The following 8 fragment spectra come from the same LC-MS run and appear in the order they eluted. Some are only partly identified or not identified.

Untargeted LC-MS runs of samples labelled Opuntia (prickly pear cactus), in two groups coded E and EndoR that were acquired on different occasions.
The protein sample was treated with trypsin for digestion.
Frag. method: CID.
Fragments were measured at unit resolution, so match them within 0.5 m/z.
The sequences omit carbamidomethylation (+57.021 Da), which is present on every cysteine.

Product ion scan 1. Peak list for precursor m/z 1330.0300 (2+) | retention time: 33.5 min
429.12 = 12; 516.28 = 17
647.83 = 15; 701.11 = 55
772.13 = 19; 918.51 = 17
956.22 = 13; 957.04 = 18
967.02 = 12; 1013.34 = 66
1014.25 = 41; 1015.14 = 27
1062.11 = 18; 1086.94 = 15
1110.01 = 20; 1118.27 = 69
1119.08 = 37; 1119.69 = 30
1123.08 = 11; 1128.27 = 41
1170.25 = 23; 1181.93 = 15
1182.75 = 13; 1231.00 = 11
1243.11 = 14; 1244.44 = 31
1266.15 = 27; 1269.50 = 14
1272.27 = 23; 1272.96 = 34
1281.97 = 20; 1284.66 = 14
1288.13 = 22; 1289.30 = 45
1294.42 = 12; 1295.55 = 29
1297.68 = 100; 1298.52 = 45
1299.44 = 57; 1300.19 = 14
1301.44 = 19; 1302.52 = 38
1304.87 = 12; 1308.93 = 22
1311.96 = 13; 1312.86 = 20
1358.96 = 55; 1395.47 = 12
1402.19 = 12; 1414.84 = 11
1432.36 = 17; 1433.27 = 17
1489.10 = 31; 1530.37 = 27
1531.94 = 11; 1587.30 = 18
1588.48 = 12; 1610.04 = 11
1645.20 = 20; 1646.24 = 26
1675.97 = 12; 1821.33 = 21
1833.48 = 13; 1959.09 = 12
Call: MYQGGAGGDMGGAM[+15.9949]DDDGPSAGGASGAGPK via the M+1 peak, 45%; else MYQGGAGGDM[+15.9949]GGAMDDDGPSAGGASGAGPK via the M+1 peak, 35%; else M[+15.9949]YQGGAGGDMGGAMDDDGPSAGGASGAGPK via the M+1 peak, 10%
Assignments, assuming the first:
429.12 = 12 y_5; 516.28 = 17 y_6
647.83 = 15 ?; 701.11 = 55 y_9
772.13 = 19 y_10; 918.51 = 17 ?
956.22 = 13 y_12; 957.04 = 18 ?
967.02 = 12 ?; 1013.34 = 66 y_13
1014.25 = 41 y_13 isotope; 1015.14 = 27 ?
1062.11 = 18 ?; 1086.94 = 15 ?
1110.01 = 20 ?; 1118.27 = 69 y_27^2+
1119.08 = 37 ?; 1119.69 = 30 ?
1123.08 = 11 ?; 1128.27 = 41 y_14
1170.25 = 23 ?; 1181.93 = 15 ?
1182.75 = 13 ?; 1231.00 = 11 ?
1243.11 = 14 ?; 1244.44 = 31 ?
1266.15 = 27 ?; 1269.50 = 14 ?
1272.27 = 23 a_14; 1272.96 = 34 ?
1281.97 = 20 ?; 1284.66 = 14 ?
1288.13 = 22 ?; 1289.30 = 45 ?
1294.42 = 12 ?; 1295.55 = 29 ?
1297.68 = 100 ?; 1298.52 = 45 ?
1299.44 = 57 ?; 1300.19 = 14 b_14
1301.44 = 19 ?; 1302.52 = 38 ?
1304.87 = 12 ?; 1308.93 = 22 ?
1311.96 = 13 ?; 1312.86 = 20 ?
1358.96 = 55 ?; 1395.47 = 12 ?
1402.19 = 12 ?; 1414.84 = 11 ?
1432.36 = 17 ?; 1433.27 = 17 ?
1489.10 = 31 ?; 1530.37 = 27 b_16
1531.94 = 11 ?; 1587.30 = 18 ?
1588.48 = 12 ?; 1610.04 = 11 ?
1645.20 = 20 b_17; 1646.24 = 26 ?
1675.97 = 12 ?; 1821.33 = 21 ?
1833.48 = 13 ?; 1959.09 = 12 ?

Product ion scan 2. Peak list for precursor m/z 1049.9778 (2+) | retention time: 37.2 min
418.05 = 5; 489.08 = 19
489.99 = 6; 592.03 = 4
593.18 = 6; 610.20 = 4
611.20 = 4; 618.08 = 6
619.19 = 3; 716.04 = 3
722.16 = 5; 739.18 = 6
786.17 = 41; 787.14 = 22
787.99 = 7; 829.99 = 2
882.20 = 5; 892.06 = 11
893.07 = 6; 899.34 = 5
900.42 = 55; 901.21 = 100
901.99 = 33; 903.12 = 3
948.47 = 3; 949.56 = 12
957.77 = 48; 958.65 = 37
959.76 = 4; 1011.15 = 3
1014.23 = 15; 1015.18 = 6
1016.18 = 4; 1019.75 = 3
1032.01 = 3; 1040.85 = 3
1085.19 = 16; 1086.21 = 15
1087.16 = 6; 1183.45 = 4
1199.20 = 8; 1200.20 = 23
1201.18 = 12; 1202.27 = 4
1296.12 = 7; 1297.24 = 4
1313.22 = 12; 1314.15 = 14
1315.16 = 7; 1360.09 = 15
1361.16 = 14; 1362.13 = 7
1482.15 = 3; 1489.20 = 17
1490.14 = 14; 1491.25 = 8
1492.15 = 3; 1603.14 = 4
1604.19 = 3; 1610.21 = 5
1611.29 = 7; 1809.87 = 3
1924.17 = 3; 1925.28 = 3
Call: AINPTLECN[+0.9840]GQNPAEAQDR, 95%
Monoisotopic mass: 2097.9385 Da; Residues whose order the peaks leave open: A1-I2, P4-L6, G10-Q11, P13-A14, Q17-R19
Assignments:
418.05 = 5 y_3; 489.08 = 19 y_4
489.99 = 6 y_4 isotope; 592.03 = 4 b_6-H2O
593.18 = 6 b_6-NH3; 610.20 = 4 b_6
611.20 = 4 ?; 618.08 = 6 y_5
619.19 = 3 y_5 isotope; 716.04 = 3 ?
722.16 = 5 b_7-NH3; 739.18 = 6 b_7
786.17 = 41 y_7; 787.14 = 22 y_7 isotope
787.99 = 7 ?; 829.99 = 2 ?
882.20 = 5 ?; 892.06 = 11 y_16-H2O^2+ or y_16-NH3^2+
893.07 = 6 ?; 899.34 = 5 ?
900.42 = 55 ?; 901.21 = 100 y_16^2+
901.99 = 33 ?; 903.12 = 3 ?
948.47 = 3 ?; 949.56 = 12 ?
957.77 = 48 y_17^2+; 958.65 = 37 ?
959.76 = 4 ?; 1011.15 = 3 y_9-NH3
1014.23 = 15 b_9; 1015.18 = 6 b_9 isotope
1016.18 = 4 ?; 1019.75 = 3 ?
1032.01 = 3 ?; 1040.85 = 3 prec-H2O^2+
1085.19 = 16 y_10; 1086.21 = 15 ?
1087.16 = 6 ?; 1183.45 = 4 ?
1199.20 = 8 b_11; 1200.20 = 23 y_11
1201.18 = 12 y_11 isotope; 1202.27 = 4 ?
1296.12 = 7 b_12-NH3; 1297.24 = 4 b_12-NH3 isotope
1313.22 = 12 b_12; 1314.15 = 14 ?
1315.16 = 7 ?; 1360.09 = 15 y_12
1361.16 = 14 y_12 isotope; 1362.13 = 7 ?
1482.15 = 3 ?; 1489.20 = 17 y_13
1490.14 = 14 y_13 isotope; 1491.25 = 8 ?
1492.15 = 3 ?; 1603.14 = 4 ?
1604.19 = 3 ?; 1610.21 = 5 ?
1611.29 = 7 ?; 1809.87 = 3 ?
1924.17 = 3 ?; 1925.28 = 3 ?

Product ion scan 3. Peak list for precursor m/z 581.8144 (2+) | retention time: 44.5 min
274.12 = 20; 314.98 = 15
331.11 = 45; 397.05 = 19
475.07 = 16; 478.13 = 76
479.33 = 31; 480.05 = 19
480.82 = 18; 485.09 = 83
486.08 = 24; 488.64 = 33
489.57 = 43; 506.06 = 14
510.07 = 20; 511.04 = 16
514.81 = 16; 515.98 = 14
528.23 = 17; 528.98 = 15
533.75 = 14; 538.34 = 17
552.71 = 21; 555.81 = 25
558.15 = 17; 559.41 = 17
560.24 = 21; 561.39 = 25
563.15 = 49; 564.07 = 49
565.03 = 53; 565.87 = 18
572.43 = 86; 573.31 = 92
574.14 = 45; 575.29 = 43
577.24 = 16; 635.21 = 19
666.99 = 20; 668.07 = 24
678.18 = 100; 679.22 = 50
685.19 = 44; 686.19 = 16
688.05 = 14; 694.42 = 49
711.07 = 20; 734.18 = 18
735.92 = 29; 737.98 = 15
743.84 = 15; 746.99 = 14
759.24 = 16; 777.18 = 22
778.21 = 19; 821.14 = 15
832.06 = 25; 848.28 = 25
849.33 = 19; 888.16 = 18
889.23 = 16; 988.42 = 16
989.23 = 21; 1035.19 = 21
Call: GEQAVTVFGVR, 99%
Monoisotopic mass: 1161.6142 Da; Residues whose order the peaks leave open: G1-E2
Assignments:
274.12 = 20 y_2; 314.98 = 15 b_3
331.11 = 45 y_3; 397.05 = 19 ?
475.07 = 16 ?; 478.13 = 76 y_4
479.33 = 31 y_4 isotope; 480.05 = 19 ?
480.82 = 18 ?; 485.09 = 83 b_5
486.08 = 24 b_5 isotope; 488.64 = 33 y_9^2+
489.57 = 43 ?; 506.06 = 14 ?
510.07 = 20 ?; 511.04 = 16 ?
514.81 = 16 ?; 515.98 = 14 ?
528.23 = 17 ?; 528.98 = 15 ?
533.75 = 14 ?; 538.34 = 17 ?
552.71 = 21 ?; 555.81 = 25 ?
558.15 = 17 ?; 559.41 = 17 ?
560.24 = 21 ?; 561.39 = 25 ?
563.15 = 49 ?; 564.07 = 49 ?
565.03 = 53 ?; 565.87 = 18 ?
572.43 = 86 prec-H2O^2+; 573.31 = 92 ?
574.14 = 45 ?; 575.29 = 43 ?
577.24 = 16 y_5; 635.21 = 19 ?
666.99 = 20 ?; 668.07 = 24 b_7-NH3
678.18 = 100 y_6; 679.22 = 50 y_6 isotope
685.19 = 44 b_7; 686.19 = 16 b_7 isotope
688.05 = 14 ?; 694.42 = 49 ?
711.07 = 20 ?; 734.18 = 18 ?
735.92 = 29 ?; 737.98 = 15 ?
743.84 = 15 ?; 746.99 = 14 ?
759.24 = 16 y_7-H2O; 777.18 = 22 y_7
778.21 = 19 ?; 821.14 = 15 ?
832.06 = 25 b_8; 848.28 = 25 y_8
849.33 = 19 ?; 888.16 = 18 ?
889.23 = 16 ?; 988.42 = 16 b_10
989.23 = 21 ?; 1035.19 = 21 ?

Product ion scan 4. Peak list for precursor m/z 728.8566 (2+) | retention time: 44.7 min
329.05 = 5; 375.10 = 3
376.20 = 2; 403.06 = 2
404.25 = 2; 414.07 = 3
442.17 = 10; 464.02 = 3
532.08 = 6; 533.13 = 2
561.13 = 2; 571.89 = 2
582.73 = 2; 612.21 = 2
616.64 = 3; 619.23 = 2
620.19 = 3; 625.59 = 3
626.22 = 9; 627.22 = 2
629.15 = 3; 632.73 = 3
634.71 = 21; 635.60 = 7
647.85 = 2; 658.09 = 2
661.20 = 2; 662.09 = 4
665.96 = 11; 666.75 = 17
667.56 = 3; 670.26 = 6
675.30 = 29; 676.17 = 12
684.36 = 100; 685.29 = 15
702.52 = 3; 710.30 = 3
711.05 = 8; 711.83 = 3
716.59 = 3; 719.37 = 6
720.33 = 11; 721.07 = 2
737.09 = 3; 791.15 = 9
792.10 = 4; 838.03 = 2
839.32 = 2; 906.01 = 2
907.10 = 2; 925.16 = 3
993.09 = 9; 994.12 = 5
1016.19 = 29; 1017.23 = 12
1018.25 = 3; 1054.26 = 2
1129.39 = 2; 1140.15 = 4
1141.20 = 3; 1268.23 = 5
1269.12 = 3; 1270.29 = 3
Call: RFVESTAN[+0.9840]SFQVA, 98%
Monoisotopic mass: 1455.6994 Da; Residues whose order the peaks leave open: R1-V3
Assignments:
329.05 = 5 ?; 375.10 = 3 a_3
376.20 = 2 ?; 403.06 = 2 b_3
404.25 = 2 ?; 414.07 = 3 ?
442.17 = 10 ?; 464.02 = 3 y_4
532.08 = 6 b_4; 533.13 = 2 ?
561.13 = 2 ?; 571.89 = 2 ?
582.73 = 2 ?; 612.21 = 2 ?
616.64 = 3 ?; 619.23 = 2 b_5
620.19 = 3 ?; 625.59 = 3 ?
626.22 = 9 ?; 627.22 = 2 ?
629.15 = 3 ?; 632.73 = 3 ?
634.71 = 21 b_11^2+; 635.60 = 7 ?
647.85 = 2 ?; 658.09 = 2 ?
661.20 = 2 ?; 662.09 = 4 ?
665.96 = 11 y_6; 666.75 = 17 ?
667.56 = 3 ?; 670.26 = 6 ?
675.30 = 29 b_12-H2O^2+; 676.17 = 12 ?
684.36 = 100 b_12^2+; 685.29 = 15 ?
702.52 = 3 ?; 710.30 = 3 ?
711.05 = 8 ?; 711.83 = 3 ?
716.59 = 3 ?; 719.37 = 6 ?
720.33 = 11 ?; 721.07 = 2 ?
737.09 = 3 y_7; 791.15 = 9 b_7
792.10 = 4 b_7 isotope; 838.03 = 2 y_8
839.32 = 2 ?; 906.01 = 2 b_8
907.10 = 2 ?; 925.16 = 3 y_9
993.09 = 9 b_9; 994.12 = 5 b_9 isotope
1016.19 = 29 ?; 1017.23 = 12 ?
1018.25 = 3 ?; 1054.26 = 2 ?
1129.39 = 2 ?; 1140.15 = 4 b_10
1141.20 = 3 b_10 isotope; 1268.23 = 5 b_11
1269.12 = 3 b_11 isotope; 1270.29 = 3 ?

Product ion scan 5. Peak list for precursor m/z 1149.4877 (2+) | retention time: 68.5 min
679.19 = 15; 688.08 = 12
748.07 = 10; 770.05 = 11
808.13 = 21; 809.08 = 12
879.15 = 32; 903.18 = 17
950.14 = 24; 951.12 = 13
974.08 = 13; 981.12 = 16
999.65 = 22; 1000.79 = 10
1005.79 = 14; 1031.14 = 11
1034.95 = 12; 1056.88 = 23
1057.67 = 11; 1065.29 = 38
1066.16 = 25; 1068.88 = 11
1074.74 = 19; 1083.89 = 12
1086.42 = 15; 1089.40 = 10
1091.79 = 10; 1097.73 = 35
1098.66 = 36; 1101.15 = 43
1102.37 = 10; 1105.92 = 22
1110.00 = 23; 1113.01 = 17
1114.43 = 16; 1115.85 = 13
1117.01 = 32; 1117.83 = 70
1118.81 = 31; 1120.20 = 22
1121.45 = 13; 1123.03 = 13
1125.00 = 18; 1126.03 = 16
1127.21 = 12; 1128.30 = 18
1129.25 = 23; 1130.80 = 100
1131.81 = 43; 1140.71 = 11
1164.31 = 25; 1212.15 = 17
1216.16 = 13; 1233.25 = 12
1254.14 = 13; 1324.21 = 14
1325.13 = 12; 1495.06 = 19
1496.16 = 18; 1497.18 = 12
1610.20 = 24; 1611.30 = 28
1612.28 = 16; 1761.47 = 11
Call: GEICDIN[+0.9840]GNCVDAAEDELFR, 70%; else GEICDINGN[+0.9840]CVDAAEDELFR, 25%
Assignments, assuming the first:
679.19 = 15 y_5; 688.08 = 12 b_6
748.07 = 10 y_13^2+; 770.05 = 11 ?
808.13 = 21 y_6; 809.08 = 12 y_6 isotope
879.15 = 32 y_7; 903.18 = 17 ?
950.14 = 24 y_8; 951.12 = 13 y_8 isotope
974.08 = 13 b_9; 981.12 = 16 ?
999.65 = 22 y_17^2+; 1000.79 = 10 ?
1005.79 = 14 ?; 1031.14 = 11 ?
1034.95 = 12 ?; 1056.88 = 23 ?
1057.67 = 11 ?; 1065.29 = 38 y_9
1066.16 = 25 y_9 isotope; 1068.88 = 11 ?
1074.74 = 19 ?; 1083.89 = 12 ?
1086.42 = 15 ?; 1089.40 = 10 ?
1091.79 = 10 ?; 1097.73 = 35 ?
1098.66 = 36 ?; 1101.15 = 43 ?
1102.37 = 10 ?; 1105.92 = 22 ?
1110.00 = 23 ?; 1113.01 = 17 ?
1114.43 = 16 ?; 1115.85 = 13 ?
1117.01 = 32 ?; 1117.83 = 70 ?
1118.81 = 31 ?; 1120.20 = 22 ?
1121.45 = 13 ?; 1123.03 = 13 ?
1125.00 = 18 ?; 1126.03 = 16 ?
1127.21 = 12 ?; 1128.30 = 18 ?
1129.25 = 23 ?; 1130.80 = 100 ?
1131.81 = 43 ?; 1140.71 = 11 ?
1164.31 = 25 y_10; 1212.15 = 17 ?
1216.16 = 13 b_11-NH3; 1233.25 = 12 b_11
1254.14 = 13 ?; 1324.21 = 14 y_11
1325.13 = 12 y_11 isotope; 1495.06 = 19 ?
1496.16 = 18 ?; 1497.18 = 12 ?
1610.20 = 24 ?; 1611.30 = 28 ?
1612.28 = 16 ?; 1761.47 = 11 ?

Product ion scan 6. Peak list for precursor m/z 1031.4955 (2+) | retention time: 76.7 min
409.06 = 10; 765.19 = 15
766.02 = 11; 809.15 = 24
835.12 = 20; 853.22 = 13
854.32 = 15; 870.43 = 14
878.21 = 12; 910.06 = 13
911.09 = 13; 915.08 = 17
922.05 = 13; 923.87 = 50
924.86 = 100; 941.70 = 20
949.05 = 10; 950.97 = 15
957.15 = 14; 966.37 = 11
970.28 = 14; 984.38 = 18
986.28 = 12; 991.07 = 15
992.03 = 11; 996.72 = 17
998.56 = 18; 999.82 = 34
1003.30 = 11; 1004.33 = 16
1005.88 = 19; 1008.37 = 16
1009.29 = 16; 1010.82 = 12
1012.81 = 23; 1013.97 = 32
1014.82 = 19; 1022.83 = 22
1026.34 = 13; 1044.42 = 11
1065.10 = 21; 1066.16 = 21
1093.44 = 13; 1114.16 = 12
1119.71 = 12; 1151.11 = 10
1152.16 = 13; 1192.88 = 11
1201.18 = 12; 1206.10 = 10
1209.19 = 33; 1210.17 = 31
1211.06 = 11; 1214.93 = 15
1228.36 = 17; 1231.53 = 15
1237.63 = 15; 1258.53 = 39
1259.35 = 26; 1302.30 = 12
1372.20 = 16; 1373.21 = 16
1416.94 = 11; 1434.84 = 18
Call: GALLYTAYGSN[+0.9840]GQWGLFDK, 75%; else GALLYTAYGSNGQ[+0.9840]WGLFDK, 25%
Assignments, assuming the first:
409.06 = 10 y_3; 765.19 = 15 y_6
766.02 = 11 ?; 809.15 = 24 ?
835.12 = 20 b_8-H2O; 853.22 = 13 b_8
854.32 = 15 y_15^2+; 870.43 = 14 ?
878.21 = 12 ?; 910.06 = 13 b_9
911.09 = 13 ?; 915.08 = 17 ?
922.05 = 13 ?; 923.87 = 50 ?
924.86 = 100 ?; 941.70 = 20 ?
949.05 = 10 ?; 950.97 = 15 ?
957.15 = 14 ?; 966.37 = 11 ?
970.28 = 14 ?; 984.38 = 18 ?
986.28 = 12 ?; 991.07 = 15 ?
992.03 = 11 ?; 996.72 = 17 ?
998.56 = 18 ?; 999.82 = 34 ?
1003.30 = 11 ?; 1004.33 = 16 ?
1005.88 = 19 ?; 1008.37 = 16 ?
1009.29 = 16 ?; 1010.82 = 12 ?
1012.81 = 23 ?; 1013.97 = 32 ?
1014.82 = 19 ?; 1022.83 = 22 ?
1026.34 = 13 ?; 1044.42 = 11 ?
1065.10 = 21 y_9; 1066.16 = 21 ?
1093.44 = 13 ?; 1114.16 = 12 ?
1119.71 = 12 ?; 1151.11 = 10 ?
1152.16 = 13 y_10; 1192.88 = 11 ?
1201.18 = 12 ?; 1206.10 = 10 ?
1209.19 = 33 y_11; 1210.17 = 31 y_11 isotope
1211.06 = 11 ?; 1214.93 = 15 ?
1228.36 = 17 ?; 1231.53 = 15 ?
1237.63 = 15 ?; 1258.53 = 39 ?
1259.35 = 26 ?; 1302.30 = 12 ?
1372.20 = 16 y_12; 1373.21 = 16 y_12 isotope
1416.94 = 11 ?; 1434.84 = 18 ?

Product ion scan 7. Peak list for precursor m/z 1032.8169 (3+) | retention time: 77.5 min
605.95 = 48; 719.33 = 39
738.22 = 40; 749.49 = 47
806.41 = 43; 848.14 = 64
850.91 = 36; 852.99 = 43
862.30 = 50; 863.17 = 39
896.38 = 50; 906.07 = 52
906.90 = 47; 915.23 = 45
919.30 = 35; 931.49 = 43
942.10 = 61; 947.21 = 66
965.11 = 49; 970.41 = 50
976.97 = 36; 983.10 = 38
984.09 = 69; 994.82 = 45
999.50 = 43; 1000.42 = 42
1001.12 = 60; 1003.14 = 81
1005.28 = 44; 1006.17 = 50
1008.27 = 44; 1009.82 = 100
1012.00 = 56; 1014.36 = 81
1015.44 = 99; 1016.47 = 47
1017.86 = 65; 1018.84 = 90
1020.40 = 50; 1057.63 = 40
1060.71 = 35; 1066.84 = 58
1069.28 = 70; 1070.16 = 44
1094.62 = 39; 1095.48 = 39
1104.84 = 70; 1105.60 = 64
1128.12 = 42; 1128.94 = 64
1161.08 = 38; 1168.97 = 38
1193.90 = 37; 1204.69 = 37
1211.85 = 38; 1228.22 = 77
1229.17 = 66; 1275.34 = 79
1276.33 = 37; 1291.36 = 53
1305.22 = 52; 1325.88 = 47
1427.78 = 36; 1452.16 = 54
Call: NEGFVEVLAAQQSPENPNWFQGTADAVR with a sodium ion in place of a proton (+21.982 Da) (unlocalised), 30%
Assignments:
605.95 = 48 ?; 719.33 = 39 ?
738.22 = 40 ?; 749.49 = 47 ?
806.41 = 43 ?; 848.14 = 64 ?
850.91 = 36 ?; 852.99 = 43 ?
862.30 = 50 y_15^2+; 863.17 = 39 ?
896.38 = 50 ?; 906.07 = 52 y_16^2+
906.90 = 47 ?; 915.23 = 45 ?
919.30 = 35 ?; 931.49 = 43 ?
942.10 = 61 ?; 947.21 = 66 ?
965.11 = 49 ?; 970.41 = 50 y_17^2+
976.97 = 36 ?; 983.10 = 38 ?
984.09 = 69 ?; 994.82 = 45 ?
999.50 = 43 ?; 1000.42 = 42 ?
1001.12 = 60 ?; 1003.14 = 81 ?
1005.28 = 44 ?; 1006.17 = 50 ?
1008.27 = 44 ?; 1009.82 = 100 ?
1012.00 = 56 ?; 1014.36 = 81 ?
1015.44 = 99 ?; 1016.47 = 47 ?
1017.86 = 65 ?; 1018.84 = 90 ?
1020.40 = 50 ?; 1057.63 = 40 ?
1060.71 = 35 ?; 1066.84 = 58 ?
1069.28 = 70 ?; 1070.16 = 44 ?
1094.62 = 39 ?; 1095.48 = 39 ?
1104.84 = 70 ?; 1105.60 = 64 ?
1128.12 = 42 ?; 1128.94 = 64 ?
1161.08 = 38 ?; 1168.97 = 38 ?
1193.90 = 37 ?; 1204.69 = 37 b_21^2+
1211.85 = 38 ?; 1228.22 = 77 ?
1229.17 = 66 ?; 1275.34 = 79 ?
1276.33 = 37 ?; 1291.36 = 53 ?
1305.22 = 52 ?; 1325.88 = 47 ?
1427.78 = 36 ?; 1452.16 = 54 ?

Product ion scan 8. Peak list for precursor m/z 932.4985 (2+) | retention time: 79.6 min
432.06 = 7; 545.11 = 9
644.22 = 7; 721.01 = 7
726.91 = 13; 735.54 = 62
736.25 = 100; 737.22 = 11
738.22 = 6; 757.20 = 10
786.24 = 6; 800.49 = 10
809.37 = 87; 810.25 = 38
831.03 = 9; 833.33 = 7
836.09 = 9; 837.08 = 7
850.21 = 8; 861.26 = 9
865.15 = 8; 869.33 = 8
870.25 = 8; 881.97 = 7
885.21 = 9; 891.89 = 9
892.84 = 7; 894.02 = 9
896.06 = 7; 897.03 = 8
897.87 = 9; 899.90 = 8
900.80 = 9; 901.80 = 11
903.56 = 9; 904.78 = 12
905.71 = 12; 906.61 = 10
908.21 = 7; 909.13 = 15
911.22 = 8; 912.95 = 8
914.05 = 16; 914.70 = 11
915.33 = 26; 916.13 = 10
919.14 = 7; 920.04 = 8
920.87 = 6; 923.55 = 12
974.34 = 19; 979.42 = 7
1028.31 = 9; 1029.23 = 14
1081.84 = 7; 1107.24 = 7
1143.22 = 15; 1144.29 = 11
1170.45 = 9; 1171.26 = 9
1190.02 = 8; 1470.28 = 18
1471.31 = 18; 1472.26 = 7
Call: FVFPETN[+0.9840]TGIIVLAEGR, 95%
Monoisotopic mass: 1862.9778 Da; Residues whose order the peaks leave open: F1-V2, P4-T6, T8-I10, A14-R17
Assignments:
432.06 = 7 y_4; 545.11 = 9 y_5
644.22 = 7 y_6; 721.01 = 7 b_6
726.91 = 13 ?; 735.54 = 62 ?
736.25 = 100 y_14^2+; 737.22 = 11 ?
738.22 = 6 ?; 757.20 = 10 y_7
786.24 = 6 ?; 800.49 = 10 ?
809.37 = 87 y_15^2+; 810.25 = 38 ?
831.03 = 9 ?; 833.33 = 7 ?
836.09 = 9 b_7; 837.08 = 7 ?
850.21 = 8 ?; 861.26 = 9 ?
865.15 = 8 ?; 869.33 = 8 ?
870.25 = 8 ?; 881.97 = 7 ?
885.21 = 9 ?; 891.89 = 9 ?
892.84 = 7 ?; 894.02 = 9 ?
896.06 = 7 ?; 897.03 = 8 ?
897.87 = 9 ?; 899.90 = 8 ?
900.80 = 9 ?; 901.80 = 11 ?
903.56 = 9 ?; 904.78 = 12 ?
905.71 = 12 ?; 906.61 = 10 ?
908.21 = 7 ?; 909.13 = 15 a_8 or y_9-H2O
911.22 = 8 ?; 912.95 = 8 ?
914.05 = 16 ?; 914.70 = 11 ?
915.33 = 26 ?; 916.13 = 10 ?
919.14 = 7 b_8-H2O; 920.04 = 8 b_8-NH3
920.87 = 6 ?; 923.55 = 12 ?
974.34 = 19 ?; 979.42 = 7 ?
1028.31 = 9 y_10; 1029.23 = 14 ?
1081.84 = 7 ?; 1107.24 = 7 b_10
1143.22 = 15 y_11; 1144.29 = 11 y_11 isotope
1170.45 = 9 ?; 1171.26 = 9 ?
1190.02 = 8 ?; 1470.28 = 18 y_14
1471.31 = 18 y_14 isotope; 1472.26 = 7 ?